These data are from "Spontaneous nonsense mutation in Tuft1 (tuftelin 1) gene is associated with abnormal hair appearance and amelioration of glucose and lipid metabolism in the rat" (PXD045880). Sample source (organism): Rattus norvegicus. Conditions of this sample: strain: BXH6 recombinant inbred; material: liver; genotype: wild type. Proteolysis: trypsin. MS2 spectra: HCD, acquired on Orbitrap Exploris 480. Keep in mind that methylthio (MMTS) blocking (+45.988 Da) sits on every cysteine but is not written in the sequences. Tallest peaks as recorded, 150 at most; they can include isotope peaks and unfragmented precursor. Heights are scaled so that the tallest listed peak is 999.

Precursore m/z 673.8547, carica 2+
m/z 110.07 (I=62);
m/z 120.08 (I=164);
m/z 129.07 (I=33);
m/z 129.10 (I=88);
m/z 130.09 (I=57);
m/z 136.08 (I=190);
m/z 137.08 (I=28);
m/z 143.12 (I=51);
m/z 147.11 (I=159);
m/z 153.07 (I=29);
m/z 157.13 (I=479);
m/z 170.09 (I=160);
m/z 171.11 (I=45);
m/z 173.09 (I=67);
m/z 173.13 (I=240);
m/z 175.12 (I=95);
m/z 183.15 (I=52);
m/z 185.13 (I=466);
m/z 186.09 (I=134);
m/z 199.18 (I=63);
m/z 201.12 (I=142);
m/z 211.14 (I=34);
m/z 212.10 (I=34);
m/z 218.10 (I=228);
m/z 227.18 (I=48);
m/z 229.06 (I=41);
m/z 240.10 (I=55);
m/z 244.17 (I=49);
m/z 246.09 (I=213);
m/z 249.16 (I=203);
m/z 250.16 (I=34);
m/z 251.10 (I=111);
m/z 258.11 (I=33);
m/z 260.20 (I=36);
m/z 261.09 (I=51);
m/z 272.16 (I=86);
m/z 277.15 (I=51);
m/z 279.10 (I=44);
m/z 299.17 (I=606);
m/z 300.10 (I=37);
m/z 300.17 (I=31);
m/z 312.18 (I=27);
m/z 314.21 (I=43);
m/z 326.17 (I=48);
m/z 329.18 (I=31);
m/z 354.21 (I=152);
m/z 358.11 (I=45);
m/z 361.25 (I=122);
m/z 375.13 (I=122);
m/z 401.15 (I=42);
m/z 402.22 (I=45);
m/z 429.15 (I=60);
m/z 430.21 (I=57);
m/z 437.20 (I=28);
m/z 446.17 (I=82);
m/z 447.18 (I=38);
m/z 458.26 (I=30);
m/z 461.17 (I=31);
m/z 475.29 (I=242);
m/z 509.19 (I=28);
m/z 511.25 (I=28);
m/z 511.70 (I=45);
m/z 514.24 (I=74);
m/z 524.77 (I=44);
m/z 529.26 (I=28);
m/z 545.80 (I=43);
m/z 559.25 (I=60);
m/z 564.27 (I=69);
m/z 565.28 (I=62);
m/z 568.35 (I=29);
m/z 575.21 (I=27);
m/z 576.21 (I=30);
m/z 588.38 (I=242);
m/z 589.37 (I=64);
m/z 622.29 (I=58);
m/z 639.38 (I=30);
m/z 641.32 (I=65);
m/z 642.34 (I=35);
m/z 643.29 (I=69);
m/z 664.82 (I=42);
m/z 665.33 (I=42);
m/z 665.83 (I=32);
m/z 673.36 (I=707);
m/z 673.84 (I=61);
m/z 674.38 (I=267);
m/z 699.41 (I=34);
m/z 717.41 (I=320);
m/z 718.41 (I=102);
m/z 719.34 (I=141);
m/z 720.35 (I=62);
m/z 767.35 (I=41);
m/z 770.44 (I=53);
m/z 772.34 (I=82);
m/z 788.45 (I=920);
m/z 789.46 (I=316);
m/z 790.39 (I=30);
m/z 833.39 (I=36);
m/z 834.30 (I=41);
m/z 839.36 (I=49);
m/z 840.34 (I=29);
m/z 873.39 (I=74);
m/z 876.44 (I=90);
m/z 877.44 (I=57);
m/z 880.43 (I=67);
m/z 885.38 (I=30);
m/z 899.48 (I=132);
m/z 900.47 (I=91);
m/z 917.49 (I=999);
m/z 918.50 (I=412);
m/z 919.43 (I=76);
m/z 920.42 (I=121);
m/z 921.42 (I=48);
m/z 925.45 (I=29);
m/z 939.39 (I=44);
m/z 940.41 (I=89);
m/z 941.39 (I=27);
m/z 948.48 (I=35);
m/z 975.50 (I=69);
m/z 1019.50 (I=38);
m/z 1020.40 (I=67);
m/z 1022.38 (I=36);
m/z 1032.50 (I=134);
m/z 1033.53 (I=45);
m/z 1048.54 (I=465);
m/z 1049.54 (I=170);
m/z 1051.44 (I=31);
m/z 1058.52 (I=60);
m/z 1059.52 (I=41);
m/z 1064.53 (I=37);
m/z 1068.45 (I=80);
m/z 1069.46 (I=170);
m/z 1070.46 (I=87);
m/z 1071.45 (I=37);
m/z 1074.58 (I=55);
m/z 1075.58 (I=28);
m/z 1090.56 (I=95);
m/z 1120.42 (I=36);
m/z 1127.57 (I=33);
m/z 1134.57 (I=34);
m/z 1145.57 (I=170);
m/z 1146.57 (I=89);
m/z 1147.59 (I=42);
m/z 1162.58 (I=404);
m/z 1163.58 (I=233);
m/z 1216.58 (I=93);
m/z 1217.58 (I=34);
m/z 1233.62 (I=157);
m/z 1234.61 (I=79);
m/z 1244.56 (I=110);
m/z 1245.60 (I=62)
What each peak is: 147.11 (y1) | 260.20 (y2) | 361.25 (y3) | 475.29 (y4) | 588.38 (y5) | 717.41 (y6) | 788.45 (y7) | 917.49 (y8) | 1048.54 (y9) | 524.77 (y9++) | 1162.58 (y10) | 1233.62 (y11) | 185.13 (b2) | 299.17 (b3) | 430.21 (b4) | 559.25 (b5) | 129.10 (y1-H2O) | 130.09 (y1-NH3) | 458.26 (y4-NH3) | 699.41 (y6-H2O) | 770.44 (y7-H2O) | 899.48 (y8-H2O) | 900.47 (y8-NH3) | 1216.58 (y11-NH3) | 157.13 (a2) | 402.22 (a4) | 186.09 (internal AN) | 218.10 (internal NM-CO) | 246.09 (internal NM) | 261.09 (internal ME) | 329.18 (internal INT) | 375.13 (internal NME) | 446.17 (internal ANME) | 461.17 (internal MEAE) | 718.41 (y6 M+1) | 789.46 (y7 M+1) | 918.50 (y8 M+1) | 1049.54 (y9 M+1) | 1163.58 (y10 M+1) | 1217.58 (y11-NH3 M+1) | 1234.61 (y11 M+1)
Best match: LANMEAEINTLK (very strong, 99%)
Mods: none | Molecular formula: C57H99N15O20S | Monoisotopic mass: 1345.6912 Da | Error: +2.7 ppm | Explained intensity: 53% | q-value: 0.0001 | From protein: Mannose-binding protein A (Mbl1, P19999) | Protein positions: 95-106 | Species: Rattus norvegicus